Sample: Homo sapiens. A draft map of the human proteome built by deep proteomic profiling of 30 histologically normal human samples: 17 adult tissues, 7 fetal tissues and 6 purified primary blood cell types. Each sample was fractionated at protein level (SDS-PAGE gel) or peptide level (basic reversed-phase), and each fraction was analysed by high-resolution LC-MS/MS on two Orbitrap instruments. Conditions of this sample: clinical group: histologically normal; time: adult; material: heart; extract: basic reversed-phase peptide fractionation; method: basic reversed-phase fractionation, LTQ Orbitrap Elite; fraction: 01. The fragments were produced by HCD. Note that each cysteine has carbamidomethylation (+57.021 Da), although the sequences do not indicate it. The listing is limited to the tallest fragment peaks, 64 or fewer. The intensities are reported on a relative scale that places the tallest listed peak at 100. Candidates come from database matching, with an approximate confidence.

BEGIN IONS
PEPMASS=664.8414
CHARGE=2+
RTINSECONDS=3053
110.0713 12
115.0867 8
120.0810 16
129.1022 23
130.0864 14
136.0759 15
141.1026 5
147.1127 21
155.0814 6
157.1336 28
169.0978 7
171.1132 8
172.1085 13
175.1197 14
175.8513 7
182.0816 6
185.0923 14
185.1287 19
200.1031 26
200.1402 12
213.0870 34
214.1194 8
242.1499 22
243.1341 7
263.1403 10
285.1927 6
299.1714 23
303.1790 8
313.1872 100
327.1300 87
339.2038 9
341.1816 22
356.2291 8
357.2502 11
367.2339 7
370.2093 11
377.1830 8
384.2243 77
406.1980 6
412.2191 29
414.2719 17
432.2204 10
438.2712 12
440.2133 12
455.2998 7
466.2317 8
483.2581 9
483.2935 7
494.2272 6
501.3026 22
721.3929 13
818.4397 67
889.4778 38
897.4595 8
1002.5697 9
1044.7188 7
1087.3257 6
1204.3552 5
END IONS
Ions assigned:
| m/z | ion |
|---|---|
| 129.10 | y1-H2O+ |
| 130.09 | y1-NH3+ |
| 136.08 | Y immonium |
| 147.11 | y1+ |
| 185.09 | a2+ |
| 213.09 | b2+ |
| 299.17 | internal-NIA |
| 327.13 | b3+ |
| 339.20 | internal-IAPG |
| 357.25 | y3+ |
| 412.22 | a4+ |
| 414.27 | y4+ |
| 440.21 | b4+ |
| 483.29 | y5-H2O+ |
| 494.23 | b5-NH3+ |
| 501.30 | y5+ |
| 721.39 | y7+ |
| 818.44 | y8+ |
| 889.48 | y9+ |
| 1002.57 | y10+ |
Putative peptide: PDNIAPGYSGPLK
Est. probability: 90%
Other contenders: none close
Mods: none
Molecular formula: C60H93N15O19
Intensity explained: 46%
Cleavages seen: 9 of 12
Protein's organism: Homo sapiens